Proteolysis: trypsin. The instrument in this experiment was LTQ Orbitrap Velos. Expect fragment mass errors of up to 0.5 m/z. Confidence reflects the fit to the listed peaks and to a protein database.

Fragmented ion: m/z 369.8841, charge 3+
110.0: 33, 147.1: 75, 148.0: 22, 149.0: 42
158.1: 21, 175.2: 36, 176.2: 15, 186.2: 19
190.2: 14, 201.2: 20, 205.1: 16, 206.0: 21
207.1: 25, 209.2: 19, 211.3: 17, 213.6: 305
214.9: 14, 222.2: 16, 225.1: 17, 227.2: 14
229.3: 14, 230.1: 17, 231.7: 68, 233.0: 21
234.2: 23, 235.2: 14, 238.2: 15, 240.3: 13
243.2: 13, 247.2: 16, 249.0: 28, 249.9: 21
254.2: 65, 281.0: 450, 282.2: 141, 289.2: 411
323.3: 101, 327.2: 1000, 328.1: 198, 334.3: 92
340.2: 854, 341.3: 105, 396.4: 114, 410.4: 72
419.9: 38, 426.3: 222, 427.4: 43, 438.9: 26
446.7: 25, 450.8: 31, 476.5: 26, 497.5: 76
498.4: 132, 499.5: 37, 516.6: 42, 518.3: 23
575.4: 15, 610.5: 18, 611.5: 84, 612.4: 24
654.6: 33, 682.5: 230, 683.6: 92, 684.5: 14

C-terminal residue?
Arginine (R)

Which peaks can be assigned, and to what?
175.2 y1 +R | 289.2 y3 +GG | 426.3 y4 +H | 213.6 y4²⁺ | 419.9 y8²⁺ | 498.4 b4 | 611.5 b5 +L | 682.5 b6 +A | 410.4 b7²⁺ +H | 438.9 b8²⁺ +G | 110.0 immonium H | 427.4 y4 iso1 | 499.5 b4 iso1 | 612.4 b5 iso1 | 683.6 b6 iso1

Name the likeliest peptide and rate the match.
{"LRVELAHGGR": "confident"}

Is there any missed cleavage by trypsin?
1 altogether: after R2.

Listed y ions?
y1, y3, y4 and y8.

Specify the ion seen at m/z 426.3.
At m/z 426.3: y4, corresponding to the last 4 residues (HGGR), charge 1+.